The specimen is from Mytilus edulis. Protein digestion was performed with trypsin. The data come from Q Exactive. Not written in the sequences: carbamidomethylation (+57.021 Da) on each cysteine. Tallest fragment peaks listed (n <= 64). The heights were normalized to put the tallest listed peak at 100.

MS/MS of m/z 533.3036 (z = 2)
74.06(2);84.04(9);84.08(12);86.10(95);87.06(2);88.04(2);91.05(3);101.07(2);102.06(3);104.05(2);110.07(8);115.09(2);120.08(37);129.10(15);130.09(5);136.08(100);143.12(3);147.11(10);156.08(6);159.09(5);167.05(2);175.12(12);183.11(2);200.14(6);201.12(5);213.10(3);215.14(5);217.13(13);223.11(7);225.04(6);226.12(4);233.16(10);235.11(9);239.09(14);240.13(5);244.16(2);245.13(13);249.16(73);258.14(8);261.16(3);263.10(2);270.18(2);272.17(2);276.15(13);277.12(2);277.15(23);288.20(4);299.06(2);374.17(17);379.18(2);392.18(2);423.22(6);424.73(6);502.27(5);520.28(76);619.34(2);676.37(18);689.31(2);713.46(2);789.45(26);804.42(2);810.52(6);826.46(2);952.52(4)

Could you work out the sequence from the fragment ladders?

Precursor m/z 533.3036, charge 2+, neutral mass 1064.593 Da.

Beginning at water plus a proton (19.018), read the y ions from the C-terminus:
y1 147.11: +128.09 = K
y2 276.15: +129.04 = E
y3 423.22: +147.07 = F
y4 520.28: +97.06 = P
y5 619.34: +99.06 = V
y6 676.37: +57.03 = G
y7 789.45: +113.08 = L/I
From the last y ion up to MH+: 276.15 = a gap consistent with L/I + Y

These steps get as far as <gap 276.15>LGVPFEK, leaving the gaps open. L is written for L/I.

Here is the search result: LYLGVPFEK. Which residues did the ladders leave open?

276.15: LY, 276.147 by calculation
Whole peptide: calculated 1064.591 Da, measured 1064.593.

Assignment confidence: confident, 99%
Explained peaks: 147.11 -> y1 +K | 276.15 -> y2 +E | 423.22 -> y3 +F | 520.28 -> y4 +P | 619.34 -> y5 +V | 676.37 -> y6 +G | 789.45 -> y7 +L | 277.15 -> b2 +LY | 129.10 -> y1-H2O | 130.09 -> y1-NH3 | 258.14 -> y2-H2O | 502.27 -> y4-H2O | 249.16 -> a2 | 217.13 -> internal PF-CO | 245.13 -> internal PF | 270.18 -> internal LGV | 374.17 -> internal PFE | 84.04 -> Imm-E-H2O | 84.08 -> Imm-K-NH3 | 86.10 -> Imm-L/I | 102.06 -> Imm-E | 120.08 -> Imm-F | 136.08 -> Imm-Y